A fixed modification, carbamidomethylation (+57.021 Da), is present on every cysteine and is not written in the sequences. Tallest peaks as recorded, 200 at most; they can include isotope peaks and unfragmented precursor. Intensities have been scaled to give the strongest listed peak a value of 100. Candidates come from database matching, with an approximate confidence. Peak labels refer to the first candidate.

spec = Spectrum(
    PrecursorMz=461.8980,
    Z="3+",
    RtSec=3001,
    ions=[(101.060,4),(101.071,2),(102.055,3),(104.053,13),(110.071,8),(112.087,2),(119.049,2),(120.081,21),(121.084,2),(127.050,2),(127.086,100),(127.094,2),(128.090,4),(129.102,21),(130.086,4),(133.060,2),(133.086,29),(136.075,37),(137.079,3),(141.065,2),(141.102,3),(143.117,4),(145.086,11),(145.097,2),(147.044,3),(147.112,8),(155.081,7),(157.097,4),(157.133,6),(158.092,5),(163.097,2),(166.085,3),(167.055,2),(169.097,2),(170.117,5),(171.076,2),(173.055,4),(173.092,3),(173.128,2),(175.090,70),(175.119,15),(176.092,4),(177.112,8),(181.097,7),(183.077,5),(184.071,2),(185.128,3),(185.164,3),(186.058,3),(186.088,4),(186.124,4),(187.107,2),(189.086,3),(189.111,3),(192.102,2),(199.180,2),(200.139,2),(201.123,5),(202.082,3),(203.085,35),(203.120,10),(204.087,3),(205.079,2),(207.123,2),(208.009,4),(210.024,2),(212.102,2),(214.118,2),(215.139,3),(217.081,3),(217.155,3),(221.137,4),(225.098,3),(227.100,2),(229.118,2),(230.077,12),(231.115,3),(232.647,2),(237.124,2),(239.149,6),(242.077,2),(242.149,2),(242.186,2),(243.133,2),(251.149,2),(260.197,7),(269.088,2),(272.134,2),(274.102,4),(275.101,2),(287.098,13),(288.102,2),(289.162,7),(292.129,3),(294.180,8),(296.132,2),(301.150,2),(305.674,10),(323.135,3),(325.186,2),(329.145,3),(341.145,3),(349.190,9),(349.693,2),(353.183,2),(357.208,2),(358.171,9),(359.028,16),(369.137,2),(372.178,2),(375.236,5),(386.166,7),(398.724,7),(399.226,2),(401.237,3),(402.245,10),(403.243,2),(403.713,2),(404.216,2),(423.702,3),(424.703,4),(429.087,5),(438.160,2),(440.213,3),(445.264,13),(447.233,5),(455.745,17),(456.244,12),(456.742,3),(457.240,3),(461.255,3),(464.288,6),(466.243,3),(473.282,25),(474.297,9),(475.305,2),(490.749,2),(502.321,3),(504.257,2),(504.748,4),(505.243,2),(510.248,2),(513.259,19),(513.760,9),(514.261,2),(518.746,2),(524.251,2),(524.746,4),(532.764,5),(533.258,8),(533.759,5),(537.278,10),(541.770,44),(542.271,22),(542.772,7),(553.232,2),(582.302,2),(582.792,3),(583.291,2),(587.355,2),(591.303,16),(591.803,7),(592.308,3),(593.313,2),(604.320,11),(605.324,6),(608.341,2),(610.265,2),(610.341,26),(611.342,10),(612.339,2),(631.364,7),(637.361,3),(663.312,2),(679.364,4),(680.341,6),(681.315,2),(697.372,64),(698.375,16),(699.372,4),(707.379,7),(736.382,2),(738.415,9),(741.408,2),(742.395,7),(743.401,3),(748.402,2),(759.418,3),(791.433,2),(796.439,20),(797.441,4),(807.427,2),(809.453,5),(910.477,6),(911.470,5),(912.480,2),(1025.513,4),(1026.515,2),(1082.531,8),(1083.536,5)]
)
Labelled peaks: 104.053 Imm-M, 110.071 Imm-H, 112.087 Imm-R-NH3, 129.102 int(VG-CO), 145.086 y2²⁺, 157.097 int(VG), 157.133 int(AL-CO), 158.092 y1-NH3, 169.097 int(VS-H2O), 173.055 int(GN(+0.98)), 175.090 a2, 175.119 y1, 176.092 a2 13C, 185.128 int(AL), 186.124 int(NV-CO), 187.107 int(VS), 202.082 int(N(+0.98)N-CO), 203.085 b2, 203.120 int(MV-CO), 204.087 b2 13C, 214.118 int(NV), 225.098 int(SH), 230.077 int(N(+0.98)N), 231.115 int(MV), 272.134 y2-NH3, 287.098 int(GN(+0.98)N), 288.102 int(GN(+0.98)N) 13C, 289.162 y2, 296.132 int(SHA), 301.150 int(NVS), 305.674 y5²⁺, 329.145 int(N(+0.98)NV), 349.190 y6²⁺, 349.693 y6²⁺ 13C, 386.166 int(VGN(+0.98)N), 398.724 y7²⁺, 399.226 y7²⁺ 13C, 402.245 y3, 447.233 y8-NH3²⁺, 455.745 y8²⁺, 456.244 y8²⁺ 13C, 456.742 y8²⁺ 13C2, 457.240 y8²⁺ 13C3, 473.282 y4, 504.257 y9-H2O²⁺, 504.748 y9-NH3²⁺, 513.259 y9²⁺, 513.760 y9²⁺ 13C, 514.261 y9²⁺ 13C2, 532.764 y10-H2O²⁺, 533.258 y10-NH3²⁺, 533.759 y10-NH3²⁺ 13C, 541.770 y10²⁺, 542.271 y10²⁺ 13C, 542.772 y10²⁺ 13C2, 582.302 y11-H2O²⁺, 582.792 y11-NH3²⁺, 583.291 y11-NH3²⁺ 13C, 591.303 y11²⁺, 591.803 y11²⁺ 13C, 592.308 y11²⁺ 13C2, 610.341 y5, 611.342 y5 13C, 679.364 y6-H2O, 680.341 y6-NH3, 697.372 y6, 698.375 y6 13C, 796.439 y7, 797.441 y7 13C, 910.477 y8, 1025.513 y9, 1026.515 y9 13C, 1082.531 y10, 1083.536 y10 13C
Potential peptides:
- AMVGN(+0.98)NVSHALNR | high, 98%
PTMs: deamidation on N5 | Elemental formula: C56H94N20O19S | Mass error: -0.2 ppm | Bonds covered: 11 of 12 | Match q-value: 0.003 | Order not fixed by the main ion series: A1-M2

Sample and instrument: Sample details: organism: bacterioplankton community (unclassified bacteria); material: seawater, 0.2-3 µm filter fraction (free-living bacteria); setting: coastal North Sea, 1 m depth, spring phytoplankton bloom; time: sampling day 7; time of day: 9 pm (late); fraction: gel slice 19. Cleavage enzyme: trypsin. Note that the data were acquired on Q Exactive with HCD fragmentation.